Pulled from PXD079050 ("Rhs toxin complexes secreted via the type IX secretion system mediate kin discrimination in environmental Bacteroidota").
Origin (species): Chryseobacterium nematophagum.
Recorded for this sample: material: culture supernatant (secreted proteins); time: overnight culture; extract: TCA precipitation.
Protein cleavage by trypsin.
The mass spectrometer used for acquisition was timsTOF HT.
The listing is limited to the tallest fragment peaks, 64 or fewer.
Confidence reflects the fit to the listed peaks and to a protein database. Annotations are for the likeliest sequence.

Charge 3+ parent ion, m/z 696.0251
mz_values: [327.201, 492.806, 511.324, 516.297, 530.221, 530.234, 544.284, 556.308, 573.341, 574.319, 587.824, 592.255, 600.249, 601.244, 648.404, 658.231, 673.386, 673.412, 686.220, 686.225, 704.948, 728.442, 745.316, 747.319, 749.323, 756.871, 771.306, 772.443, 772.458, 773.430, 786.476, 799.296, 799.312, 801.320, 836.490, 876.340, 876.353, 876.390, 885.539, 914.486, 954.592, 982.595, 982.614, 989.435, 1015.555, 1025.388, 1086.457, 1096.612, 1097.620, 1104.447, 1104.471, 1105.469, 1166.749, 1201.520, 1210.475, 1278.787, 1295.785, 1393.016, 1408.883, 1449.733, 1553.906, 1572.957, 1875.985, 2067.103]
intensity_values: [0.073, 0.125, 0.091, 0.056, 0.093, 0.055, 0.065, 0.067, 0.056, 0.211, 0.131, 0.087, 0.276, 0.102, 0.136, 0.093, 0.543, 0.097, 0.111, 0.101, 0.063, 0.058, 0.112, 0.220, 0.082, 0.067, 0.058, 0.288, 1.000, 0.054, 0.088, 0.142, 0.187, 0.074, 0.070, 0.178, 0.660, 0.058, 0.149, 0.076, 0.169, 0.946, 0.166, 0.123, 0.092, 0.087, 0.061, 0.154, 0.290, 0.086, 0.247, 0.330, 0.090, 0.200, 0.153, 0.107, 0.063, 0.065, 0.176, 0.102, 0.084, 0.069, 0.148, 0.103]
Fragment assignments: y5 (574.319) | y6 +V (673.386) | y7 +V (772.458) | y8 +I (885.539) | y9 +P (982.595) | y10 +D (1097.620) | b5 (600.249) | b6 +F (747.319) | b7 +E (876.353) | b8 +I (989.435) | b9 +D (1104.471) | b10 +P (1201.520) | y5-18 (556.308) | b9-18 (1086.457) | internal-VVQ (327.201) | internal-PNQEFE (745.316) | b9 iso1 (1105.469)
Proposed peptides:
* MPNQEFEIDPIVVQALDK [very high]
Molecular formula: C93H148N22O30S; Calculated monoisotopic mass: 2085.0452 Da; Bond coverage: 9 of 17; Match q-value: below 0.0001; Source protein: Citrate synthase (D1632_04080, A0A3M7LG39); Location: 205-222; Precursor neutral mass: 2085.053 Da
Likely interfering peptide: GC[Carbamidomethyl]SDHEIPENAYIELVEQLKPIVK (4+, m/z 696.11): b6 (686.220) | y10 (1166.749) | b11 (1210.475) | y12 (1408.883)